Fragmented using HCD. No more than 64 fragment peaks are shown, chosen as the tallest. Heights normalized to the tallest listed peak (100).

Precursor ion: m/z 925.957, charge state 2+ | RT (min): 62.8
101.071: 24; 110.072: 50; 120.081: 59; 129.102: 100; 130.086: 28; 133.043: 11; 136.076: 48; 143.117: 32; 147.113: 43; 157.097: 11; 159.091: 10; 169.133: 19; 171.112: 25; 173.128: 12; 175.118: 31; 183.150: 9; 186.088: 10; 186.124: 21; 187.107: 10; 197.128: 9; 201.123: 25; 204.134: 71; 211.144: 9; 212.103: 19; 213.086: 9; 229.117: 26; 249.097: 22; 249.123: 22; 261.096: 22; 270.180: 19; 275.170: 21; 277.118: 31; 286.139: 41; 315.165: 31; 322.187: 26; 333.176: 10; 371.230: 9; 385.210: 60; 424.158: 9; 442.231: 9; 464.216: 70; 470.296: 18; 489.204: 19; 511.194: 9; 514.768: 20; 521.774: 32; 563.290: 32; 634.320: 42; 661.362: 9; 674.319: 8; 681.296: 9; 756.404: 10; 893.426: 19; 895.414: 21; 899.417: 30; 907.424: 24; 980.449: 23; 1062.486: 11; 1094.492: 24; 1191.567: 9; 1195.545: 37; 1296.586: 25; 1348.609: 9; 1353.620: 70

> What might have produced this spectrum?
VGIDLGTTNSC[+57.0215]VAVMEGK
Conf.: 99%

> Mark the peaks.
129.102 -> a2, 130.086 -> y1-NH3, 133.043 -> Imm-C(cam), 143.117 -> internal GI-CO, 147.113 -> y1, 157.097 -> b2, 171.112 -> internal GI, 186.124 -> y2-H2O, 187.107 -> y2-NH3, 201.123 -> internal ID-CO, 204.134 -> y2, 229.117 -> internal ID, 270.180 -> b3, 286.139 -> internal GID, 315.165 -> y3-H2O, 333.176 -> y3, 385.210 -> b4, 464.216 -> y4, 563.290 -> y5, 634.320 -> y6, 893.426 -> y8, 980.449 -> y9, 1094.492 -> y10, 1195.545 -> y11, 1296.586 -> y12, 1353.620 -> y13

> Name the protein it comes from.
Stress-70 protein, mitochondrial (HSPA9, P38646), residues 56 to 73.